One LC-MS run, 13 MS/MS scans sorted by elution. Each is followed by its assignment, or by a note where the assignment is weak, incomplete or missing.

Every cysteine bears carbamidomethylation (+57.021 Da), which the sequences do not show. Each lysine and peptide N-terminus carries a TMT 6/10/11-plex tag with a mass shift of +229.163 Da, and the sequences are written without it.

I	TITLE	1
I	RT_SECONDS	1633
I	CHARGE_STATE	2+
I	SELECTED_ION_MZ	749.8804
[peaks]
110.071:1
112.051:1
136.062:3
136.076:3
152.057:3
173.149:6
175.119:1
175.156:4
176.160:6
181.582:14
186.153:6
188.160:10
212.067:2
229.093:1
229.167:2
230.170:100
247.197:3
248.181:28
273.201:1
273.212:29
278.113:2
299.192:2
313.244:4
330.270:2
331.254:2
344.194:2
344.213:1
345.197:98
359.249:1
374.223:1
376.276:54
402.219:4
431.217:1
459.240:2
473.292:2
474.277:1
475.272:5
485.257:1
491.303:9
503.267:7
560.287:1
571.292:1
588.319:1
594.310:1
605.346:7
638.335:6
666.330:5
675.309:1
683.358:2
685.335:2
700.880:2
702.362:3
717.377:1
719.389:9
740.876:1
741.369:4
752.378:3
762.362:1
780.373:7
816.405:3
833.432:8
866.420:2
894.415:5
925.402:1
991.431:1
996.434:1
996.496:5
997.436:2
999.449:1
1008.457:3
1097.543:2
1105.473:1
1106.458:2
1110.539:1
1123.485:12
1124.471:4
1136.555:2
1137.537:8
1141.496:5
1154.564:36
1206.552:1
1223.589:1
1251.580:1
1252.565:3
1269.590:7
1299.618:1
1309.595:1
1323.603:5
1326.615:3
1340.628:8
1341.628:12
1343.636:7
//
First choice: NDASYNNDK (85%); anything else (15%)
Modifications: only the fixed ones; Monoisotopic mass: 1497.7465 Da; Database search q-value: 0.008; Protein match: Uncharacterized protein (PF3D7_1426600, Q8ILJ8); Neutral mass: 1497.746 Da
Assigned peaks:
| m/z | ion |
|---|---|
| 376.28 | y1 +K |
| 491.30 | y2 +D |
| 605.35 | y3 +N |
| 719.39 | y4 +N |
| 344.21 | b1 +N |
| 459.24 | b2 +D |
| 780.37 | b5 +ASY |
| 894.42 | b6 +N |
| 1008.46 | b7 +N |
| 1123.49 | b8 +D |
| 359.25 | y1-NH3 |
| 473.29 | y2-H2O |
| 474.28 | y2-NH3 |
| 588.32 | y3-NH3 |
| 702.36 | y4-NH3 |
| 1137.54 | y8-H2O |
| 762.36 | b5-H2O |
| 991.43 | b7-NH3 |
| 1105.47 | b8-H2O |
| 1106.46 | b8-NH3 |
| 752.38 | a5 |
| 866.42 | a6 |
| 740.88 | precursor-H2O^2+ |
| 741.37 | precursor-NH3^2+ |
| 136.08 | Imm-Y |
| 230.17 | tag ion |

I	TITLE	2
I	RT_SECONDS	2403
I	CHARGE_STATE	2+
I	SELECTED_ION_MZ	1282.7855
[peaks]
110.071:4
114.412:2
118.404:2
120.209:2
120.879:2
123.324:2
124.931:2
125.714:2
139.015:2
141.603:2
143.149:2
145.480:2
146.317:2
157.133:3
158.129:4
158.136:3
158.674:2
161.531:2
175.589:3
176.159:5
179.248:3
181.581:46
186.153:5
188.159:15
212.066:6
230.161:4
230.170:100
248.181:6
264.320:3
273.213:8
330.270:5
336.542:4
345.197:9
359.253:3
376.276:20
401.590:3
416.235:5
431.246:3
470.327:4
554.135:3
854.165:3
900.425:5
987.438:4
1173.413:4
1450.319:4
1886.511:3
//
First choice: no confident match
Neutral mass: 2563.556 Da

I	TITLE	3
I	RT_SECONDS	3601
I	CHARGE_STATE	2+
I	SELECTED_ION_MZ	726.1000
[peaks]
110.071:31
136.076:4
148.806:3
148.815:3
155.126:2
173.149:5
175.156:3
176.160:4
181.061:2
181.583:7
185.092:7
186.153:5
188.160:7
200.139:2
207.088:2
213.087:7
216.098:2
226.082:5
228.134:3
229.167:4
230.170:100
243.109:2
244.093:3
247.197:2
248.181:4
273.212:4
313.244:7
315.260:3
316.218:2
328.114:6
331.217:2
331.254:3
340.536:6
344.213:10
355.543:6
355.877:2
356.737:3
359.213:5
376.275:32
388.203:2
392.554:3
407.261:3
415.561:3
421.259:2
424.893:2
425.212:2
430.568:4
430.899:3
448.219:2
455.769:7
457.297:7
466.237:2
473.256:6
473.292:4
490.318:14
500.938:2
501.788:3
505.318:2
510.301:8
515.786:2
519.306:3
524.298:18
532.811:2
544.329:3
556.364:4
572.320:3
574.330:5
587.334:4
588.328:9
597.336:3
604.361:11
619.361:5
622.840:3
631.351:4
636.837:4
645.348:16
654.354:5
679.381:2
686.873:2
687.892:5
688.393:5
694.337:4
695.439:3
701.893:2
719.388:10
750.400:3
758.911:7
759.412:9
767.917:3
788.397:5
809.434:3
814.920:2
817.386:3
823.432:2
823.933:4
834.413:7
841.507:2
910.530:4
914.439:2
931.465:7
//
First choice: no peptide assigned
Neutral mass: 1450.185 Da

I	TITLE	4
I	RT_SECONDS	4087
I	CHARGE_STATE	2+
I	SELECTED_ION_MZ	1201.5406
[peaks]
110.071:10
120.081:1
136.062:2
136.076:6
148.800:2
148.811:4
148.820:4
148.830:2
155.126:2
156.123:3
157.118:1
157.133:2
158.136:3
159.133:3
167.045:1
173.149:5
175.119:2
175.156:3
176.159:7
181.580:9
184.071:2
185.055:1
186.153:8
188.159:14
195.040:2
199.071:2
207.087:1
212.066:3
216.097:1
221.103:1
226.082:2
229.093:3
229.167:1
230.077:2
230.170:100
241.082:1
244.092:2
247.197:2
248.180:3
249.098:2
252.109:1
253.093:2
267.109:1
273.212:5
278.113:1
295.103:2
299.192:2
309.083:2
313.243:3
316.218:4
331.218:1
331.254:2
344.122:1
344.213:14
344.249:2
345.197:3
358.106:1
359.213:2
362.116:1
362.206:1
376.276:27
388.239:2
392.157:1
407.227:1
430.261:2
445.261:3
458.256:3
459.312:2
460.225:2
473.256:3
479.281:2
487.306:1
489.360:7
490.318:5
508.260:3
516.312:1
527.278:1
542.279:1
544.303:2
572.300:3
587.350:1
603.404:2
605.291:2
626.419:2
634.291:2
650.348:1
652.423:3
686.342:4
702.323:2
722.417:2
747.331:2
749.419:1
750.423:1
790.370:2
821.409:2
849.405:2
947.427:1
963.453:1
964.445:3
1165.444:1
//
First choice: NNNNYNY(+79.97)NSNNDYIK (45%); NNNNYNYNS(+79.97)NNDYIK (40%); anything else (15%)
Protein match: Guanylate cyclase alpha (GCalpha, Q8IHY1); Neutral mass: 2401.067 Da
Assigned peaks under the best match:
| m/z | ion |
|---|---|
| 376.28 | y1 +K |
| 489.36 | y2 +I |
| 652.42 | y3 +Y |
| 344.21 | b1 +N |
| 458.26 | b2 +N |
| 572.30 | b3 +N |
| 686.34 | b4 +N |
| 849.41 | b5 +Y |
| 963.45 | b6 +N |
| 750.42 | y4-NH3 |
| 316.22 | a1 |
| 430.26 | a2 |
| 544.30 | a3 |
| 821.41 | a5 |
| 136.08 | Imm-Y |
| 230.17 | tag ion |

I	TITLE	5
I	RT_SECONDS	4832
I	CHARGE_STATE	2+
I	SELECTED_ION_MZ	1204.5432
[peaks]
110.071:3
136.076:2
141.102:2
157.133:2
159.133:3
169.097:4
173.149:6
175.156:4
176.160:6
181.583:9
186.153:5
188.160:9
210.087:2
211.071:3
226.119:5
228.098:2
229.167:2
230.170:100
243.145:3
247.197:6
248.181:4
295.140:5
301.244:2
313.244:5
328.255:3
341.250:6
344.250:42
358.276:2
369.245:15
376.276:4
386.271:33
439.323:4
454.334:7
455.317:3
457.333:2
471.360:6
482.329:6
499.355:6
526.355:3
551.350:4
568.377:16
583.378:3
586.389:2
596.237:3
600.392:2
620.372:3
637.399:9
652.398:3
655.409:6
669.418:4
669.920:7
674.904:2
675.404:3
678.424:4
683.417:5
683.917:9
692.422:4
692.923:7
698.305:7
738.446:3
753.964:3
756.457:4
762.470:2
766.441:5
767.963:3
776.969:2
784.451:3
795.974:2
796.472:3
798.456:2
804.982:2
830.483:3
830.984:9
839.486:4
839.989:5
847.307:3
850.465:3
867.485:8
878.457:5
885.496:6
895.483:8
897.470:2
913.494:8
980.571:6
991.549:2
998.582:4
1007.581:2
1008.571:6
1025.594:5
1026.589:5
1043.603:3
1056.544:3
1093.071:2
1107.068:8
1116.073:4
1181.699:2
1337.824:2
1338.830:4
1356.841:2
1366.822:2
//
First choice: unidentified
Neutral mass: 2407.072 Da

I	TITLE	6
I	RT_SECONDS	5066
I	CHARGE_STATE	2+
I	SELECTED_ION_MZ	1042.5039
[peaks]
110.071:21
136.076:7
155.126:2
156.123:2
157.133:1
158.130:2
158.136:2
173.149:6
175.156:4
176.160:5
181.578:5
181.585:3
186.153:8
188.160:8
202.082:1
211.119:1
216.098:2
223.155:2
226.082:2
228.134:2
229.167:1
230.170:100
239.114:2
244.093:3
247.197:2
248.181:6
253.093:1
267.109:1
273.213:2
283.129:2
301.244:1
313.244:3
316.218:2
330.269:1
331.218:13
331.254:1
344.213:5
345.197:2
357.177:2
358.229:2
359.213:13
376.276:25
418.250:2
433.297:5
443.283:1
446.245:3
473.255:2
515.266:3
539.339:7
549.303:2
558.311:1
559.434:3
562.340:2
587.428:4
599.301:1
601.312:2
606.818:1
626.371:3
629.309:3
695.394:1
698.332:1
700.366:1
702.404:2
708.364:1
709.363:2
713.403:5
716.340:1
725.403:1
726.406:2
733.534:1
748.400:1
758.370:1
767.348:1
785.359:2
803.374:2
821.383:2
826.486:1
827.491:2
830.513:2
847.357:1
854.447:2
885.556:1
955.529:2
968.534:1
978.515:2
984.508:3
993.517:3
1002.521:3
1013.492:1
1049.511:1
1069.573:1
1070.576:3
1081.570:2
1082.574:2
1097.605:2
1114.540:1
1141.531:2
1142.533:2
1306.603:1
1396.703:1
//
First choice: no confident match
Neutral mass: 2082.993 Da

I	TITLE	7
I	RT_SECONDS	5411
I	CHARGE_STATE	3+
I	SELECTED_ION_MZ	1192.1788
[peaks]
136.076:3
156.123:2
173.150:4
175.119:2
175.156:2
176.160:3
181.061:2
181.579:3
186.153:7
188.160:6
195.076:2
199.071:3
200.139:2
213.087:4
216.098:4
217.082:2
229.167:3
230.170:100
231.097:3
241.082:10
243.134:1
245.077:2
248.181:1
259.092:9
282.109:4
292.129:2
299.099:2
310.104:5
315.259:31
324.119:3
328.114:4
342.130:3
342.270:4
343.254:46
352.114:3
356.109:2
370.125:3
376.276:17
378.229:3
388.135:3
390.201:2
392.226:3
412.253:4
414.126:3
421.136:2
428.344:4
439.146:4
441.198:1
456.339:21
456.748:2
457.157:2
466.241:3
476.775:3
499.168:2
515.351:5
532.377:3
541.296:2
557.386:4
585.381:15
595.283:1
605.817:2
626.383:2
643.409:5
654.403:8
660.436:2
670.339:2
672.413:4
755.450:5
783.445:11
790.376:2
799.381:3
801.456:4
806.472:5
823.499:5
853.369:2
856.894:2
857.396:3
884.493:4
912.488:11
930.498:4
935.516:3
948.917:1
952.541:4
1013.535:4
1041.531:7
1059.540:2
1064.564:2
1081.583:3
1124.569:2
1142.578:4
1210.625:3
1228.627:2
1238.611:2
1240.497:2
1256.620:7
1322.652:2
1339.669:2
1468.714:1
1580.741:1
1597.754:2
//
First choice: none found
Neutral mass: 3573.515 Da

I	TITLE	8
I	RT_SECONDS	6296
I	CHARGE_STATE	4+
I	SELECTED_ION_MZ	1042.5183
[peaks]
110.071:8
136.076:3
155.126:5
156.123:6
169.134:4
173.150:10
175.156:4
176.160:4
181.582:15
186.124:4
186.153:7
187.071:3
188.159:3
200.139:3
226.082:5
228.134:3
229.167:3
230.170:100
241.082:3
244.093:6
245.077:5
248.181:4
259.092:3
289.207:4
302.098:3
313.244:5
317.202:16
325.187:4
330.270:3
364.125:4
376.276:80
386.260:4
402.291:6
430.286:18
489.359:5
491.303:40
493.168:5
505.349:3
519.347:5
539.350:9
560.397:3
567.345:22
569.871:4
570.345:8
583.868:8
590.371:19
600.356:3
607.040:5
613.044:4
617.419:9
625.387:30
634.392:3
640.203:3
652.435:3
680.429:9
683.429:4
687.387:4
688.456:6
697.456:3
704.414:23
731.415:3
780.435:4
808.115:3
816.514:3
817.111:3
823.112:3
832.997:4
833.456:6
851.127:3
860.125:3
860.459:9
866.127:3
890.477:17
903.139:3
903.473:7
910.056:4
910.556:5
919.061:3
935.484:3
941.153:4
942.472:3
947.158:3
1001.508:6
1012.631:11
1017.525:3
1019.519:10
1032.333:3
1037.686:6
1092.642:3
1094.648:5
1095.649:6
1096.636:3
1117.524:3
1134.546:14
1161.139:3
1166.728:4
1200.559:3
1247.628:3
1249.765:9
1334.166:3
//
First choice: unidentified
Neutral mass: 4166.044 Da

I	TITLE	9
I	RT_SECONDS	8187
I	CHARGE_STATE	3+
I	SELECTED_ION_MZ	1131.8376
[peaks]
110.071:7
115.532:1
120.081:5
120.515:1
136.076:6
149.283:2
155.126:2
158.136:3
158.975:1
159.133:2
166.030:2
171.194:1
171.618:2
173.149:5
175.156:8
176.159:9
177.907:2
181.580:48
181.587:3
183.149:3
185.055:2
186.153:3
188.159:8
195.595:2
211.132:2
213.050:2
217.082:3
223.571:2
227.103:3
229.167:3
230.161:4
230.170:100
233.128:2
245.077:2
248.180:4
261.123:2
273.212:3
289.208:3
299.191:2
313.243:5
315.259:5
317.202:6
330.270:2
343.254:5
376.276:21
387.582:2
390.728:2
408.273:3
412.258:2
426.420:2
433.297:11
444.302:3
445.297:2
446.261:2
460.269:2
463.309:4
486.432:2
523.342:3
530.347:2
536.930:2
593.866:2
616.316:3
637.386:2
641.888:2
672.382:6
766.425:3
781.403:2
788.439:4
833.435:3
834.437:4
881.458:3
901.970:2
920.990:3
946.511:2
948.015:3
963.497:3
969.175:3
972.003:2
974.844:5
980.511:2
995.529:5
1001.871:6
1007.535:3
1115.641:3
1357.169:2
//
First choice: no peptide assigned
Neutral mass: 3392.491 Da

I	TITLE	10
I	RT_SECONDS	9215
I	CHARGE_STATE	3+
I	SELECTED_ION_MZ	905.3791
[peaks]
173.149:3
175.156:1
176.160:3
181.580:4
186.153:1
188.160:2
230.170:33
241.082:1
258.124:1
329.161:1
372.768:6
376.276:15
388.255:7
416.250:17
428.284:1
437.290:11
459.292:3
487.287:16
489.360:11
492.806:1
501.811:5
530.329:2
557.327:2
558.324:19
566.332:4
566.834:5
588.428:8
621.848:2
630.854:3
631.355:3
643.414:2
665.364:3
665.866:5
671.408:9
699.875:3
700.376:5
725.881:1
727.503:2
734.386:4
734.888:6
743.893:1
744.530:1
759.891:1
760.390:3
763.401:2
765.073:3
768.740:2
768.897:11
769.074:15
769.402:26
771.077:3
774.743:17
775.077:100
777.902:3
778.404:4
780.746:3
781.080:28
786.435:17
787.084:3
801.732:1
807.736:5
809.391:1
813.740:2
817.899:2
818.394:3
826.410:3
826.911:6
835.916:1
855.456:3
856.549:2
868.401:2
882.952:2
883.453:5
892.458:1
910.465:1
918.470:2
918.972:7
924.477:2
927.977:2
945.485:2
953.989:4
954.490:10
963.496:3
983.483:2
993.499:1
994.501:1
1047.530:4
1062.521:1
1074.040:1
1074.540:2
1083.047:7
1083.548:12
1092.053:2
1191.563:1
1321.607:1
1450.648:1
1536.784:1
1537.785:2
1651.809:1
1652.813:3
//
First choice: unidentified
Neutral mass: 2713.115 Da

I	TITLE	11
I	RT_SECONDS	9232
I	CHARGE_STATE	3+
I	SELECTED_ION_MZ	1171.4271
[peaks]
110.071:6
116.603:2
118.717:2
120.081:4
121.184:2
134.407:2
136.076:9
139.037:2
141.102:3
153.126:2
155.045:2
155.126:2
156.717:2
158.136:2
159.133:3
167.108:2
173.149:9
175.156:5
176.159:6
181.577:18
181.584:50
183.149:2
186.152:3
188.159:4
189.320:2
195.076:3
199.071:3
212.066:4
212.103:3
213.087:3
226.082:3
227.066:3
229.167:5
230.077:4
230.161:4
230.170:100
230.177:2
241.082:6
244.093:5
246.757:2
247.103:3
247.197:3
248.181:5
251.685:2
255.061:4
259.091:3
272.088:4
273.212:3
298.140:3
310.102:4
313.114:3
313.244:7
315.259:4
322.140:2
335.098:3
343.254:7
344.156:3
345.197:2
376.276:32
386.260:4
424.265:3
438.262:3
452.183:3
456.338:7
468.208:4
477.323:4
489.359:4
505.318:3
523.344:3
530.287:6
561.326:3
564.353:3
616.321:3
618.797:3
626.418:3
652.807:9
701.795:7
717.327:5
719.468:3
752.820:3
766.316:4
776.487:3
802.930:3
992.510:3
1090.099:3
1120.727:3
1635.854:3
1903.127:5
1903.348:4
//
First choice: unassigned
Neutral mass: 3511.259 Da

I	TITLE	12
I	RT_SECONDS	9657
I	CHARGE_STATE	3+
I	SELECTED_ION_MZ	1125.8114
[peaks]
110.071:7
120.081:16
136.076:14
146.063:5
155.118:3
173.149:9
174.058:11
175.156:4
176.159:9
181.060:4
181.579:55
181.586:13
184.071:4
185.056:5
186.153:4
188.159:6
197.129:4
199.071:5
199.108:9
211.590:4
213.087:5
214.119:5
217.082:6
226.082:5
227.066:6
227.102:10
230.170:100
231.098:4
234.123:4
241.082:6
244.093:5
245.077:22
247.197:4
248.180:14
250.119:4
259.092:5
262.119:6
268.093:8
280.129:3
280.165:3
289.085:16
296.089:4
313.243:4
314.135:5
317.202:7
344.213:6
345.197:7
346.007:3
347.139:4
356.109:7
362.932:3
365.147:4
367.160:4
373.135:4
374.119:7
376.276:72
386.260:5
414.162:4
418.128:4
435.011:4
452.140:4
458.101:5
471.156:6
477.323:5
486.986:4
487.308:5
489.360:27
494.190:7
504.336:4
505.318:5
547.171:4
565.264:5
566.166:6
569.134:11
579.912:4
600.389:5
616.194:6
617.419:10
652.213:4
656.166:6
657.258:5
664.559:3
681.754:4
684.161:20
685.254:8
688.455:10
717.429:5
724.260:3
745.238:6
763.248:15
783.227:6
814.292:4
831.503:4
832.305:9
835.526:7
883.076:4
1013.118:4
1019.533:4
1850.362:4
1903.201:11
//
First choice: unassigned
Neutral mass: 3374.412 Da

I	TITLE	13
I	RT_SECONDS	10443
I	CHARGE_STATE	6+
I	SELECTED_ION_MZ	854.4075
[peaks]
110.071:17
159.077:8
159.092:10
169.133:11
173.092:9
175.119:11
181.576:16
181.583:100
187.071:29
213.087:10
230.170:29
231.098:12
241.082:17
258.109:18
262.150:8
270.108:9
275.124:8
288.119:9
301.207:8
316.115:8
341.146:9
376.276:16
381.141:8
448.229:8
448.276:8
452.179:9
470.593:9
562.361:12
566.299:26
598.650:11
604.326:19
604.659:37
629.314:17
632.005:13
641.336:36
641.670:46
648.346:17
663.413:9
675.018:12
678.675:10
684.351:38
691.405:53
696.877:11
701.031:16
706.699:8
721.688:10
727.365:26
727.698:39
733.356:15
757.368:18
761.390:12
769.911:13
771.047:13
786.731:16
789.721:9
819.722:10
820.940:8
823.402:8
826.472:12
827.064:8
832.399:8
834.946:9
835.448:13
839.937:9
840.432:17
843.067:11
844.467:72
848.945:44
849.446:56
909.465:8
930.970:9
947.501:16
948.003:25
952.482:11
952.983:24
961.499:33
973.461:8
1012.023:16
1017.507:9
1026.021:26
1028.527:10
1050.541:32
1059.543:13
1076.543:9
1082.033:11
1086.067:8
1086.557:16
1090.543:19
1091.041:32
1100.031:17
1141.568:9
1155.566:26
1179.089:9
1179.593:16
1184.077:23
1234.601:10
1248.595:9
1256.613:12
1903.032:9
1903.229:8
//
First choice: unidentified
Neutral mass: 5120.401 Da

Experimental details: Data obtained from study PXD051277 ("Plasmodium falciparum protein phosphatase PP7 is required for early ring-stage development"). Derived from Plasmodium falciparum 3D7. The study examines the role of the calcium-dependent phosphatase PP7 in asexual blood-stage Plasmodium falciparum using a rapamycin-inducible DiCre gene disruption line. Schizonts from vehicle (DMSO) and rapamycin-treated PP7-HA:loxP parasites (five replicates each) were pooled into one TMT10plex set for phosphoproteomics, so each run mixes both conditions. The peptides result from digestion with trypsin. These are HCD spectra acquired on Orbitrap Eclipse.